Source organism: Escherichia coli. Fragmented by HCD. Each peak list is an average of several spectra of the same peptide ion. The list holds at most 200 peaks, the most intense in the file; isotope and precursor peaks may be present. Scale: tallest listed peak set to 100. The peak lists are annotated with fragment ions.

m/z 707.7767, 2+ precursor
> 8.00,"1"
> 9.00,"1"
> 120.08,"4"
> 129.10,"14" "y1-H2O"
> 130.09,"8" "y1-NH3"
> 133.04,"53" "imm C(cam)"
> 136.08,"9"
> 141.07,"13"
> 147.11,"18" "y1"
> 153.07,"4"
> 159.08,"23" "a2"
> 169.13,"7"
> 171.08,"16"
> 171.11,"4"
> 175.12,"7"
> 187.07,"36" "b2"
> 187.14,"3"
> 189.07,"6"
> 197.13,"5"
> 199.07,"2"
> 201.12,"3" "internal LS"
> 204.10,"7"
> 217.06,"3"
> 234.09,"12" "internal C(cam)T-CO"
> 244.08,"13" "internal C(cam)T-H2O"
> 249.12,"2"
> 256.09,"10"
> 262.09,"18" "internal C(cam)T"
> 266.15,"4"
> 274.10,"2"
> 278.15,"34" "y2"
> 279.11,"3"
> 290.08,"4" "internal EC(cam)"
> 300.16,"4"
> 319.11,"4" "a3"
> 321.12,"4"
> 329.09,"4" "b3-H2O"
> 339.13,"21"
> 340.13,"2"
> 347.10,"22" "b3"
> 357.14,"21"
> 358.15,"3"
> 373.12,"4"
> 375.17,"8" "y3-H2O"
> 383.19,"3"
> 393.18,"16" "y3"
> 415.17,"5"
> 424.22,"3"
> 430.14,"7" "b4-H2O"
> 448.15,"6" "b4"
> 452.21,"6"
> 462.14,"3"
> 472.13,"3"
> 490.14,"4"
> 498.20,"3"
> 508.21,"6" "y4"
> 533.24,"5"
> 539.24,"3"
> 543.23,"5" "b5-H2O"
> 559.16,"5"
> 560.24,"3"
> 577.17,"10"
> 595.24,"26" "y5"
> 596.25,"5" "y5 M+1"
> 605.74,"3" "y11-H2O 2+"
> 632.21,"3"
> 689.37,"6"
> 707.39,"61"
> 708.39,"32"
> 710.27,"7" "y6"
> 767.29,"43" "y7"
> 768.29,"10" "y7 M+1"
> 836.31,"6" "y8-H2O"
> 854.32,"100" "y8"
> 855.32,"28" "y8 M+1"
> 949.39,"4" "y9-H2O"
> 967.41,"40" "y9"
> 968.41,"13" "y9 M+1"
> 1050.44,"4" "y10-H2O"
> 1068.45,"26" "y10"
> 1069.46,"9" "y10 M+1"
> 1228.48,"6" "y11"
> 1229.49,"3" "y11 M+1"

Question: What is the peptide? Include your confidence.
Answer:
- GEC(cam)TLSGDSDDMK (firm)